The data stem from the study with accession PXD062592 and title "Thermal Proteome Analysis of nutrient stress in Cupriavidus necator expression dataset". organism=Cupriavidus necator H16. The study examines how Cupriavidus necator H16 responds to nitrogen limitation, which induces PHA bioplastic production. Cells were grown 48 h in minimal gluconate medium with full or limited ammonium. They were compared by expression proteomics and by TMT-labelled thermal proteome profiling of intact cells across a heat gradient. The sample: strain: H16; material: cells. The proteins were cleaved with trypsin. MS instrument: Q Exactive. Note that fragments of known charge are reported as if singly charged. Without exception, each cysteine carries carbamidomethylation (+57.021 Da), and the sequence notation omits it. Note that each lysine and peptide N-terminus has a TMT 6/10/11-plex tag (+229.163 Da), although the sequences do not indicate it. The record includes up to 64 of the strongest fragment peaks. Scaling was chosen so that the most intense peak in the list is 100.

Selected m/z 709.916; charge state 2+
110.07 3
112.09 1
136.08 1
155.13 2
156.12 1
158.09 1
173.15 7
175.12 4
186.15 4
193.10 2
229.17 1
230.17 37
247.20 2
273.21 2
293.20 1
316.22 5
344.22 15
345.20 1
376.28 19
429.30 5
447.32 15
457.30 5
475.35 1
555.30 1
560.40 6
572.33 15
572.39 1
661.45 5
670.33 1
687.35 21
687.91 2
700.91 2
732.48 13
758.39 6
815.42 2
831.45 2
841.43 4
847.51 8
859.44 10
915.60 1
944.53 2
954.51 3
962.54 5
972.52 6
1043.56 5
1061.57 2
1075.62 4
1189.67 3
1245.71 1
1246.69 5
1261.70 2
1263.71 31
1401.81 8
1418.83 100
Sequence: NLDDATIAK
Est. probability: 99%
Close rivals: nothing close
PTMs: only the fixed ones
Intensity explained: 77%
Backbone bonds with an ion: 8 of 8
From protein: Isocitrate lyase (iclB, Q0K9J7)
Taxon: Cupriavidus necator
Residues the ladder does not order: none
Peak assignments:
y(1) +K: 376.28
y(2) +A: 447.32
y(3) +I: 560.40
y(4) +T: 661.45
y(5) +A: 732.48
y(6) +D: 847.51
y(7) +D: 962.54
y(8) +L: 1075.62
b(1) +N: 344.22
b(2) +L: 457.30
b(3) +D: 572.33
b(4) +D: 687.35
b(5) +A: 758.39
b(6) +T: 859.44
b(7) +I: 972.52
b(8) +A: 1043.56
y(7)-18: 944.53
b(3)-17: 555.30
b(4)-17: 670.33
b(6)-18: 841.43
b(7)-18: 954.51
a(1): 316.22
a(2): 429.30
a(6): 831.45
prec-18^2+: 700.91
prec: 1418.83
cleaved tag: 230.17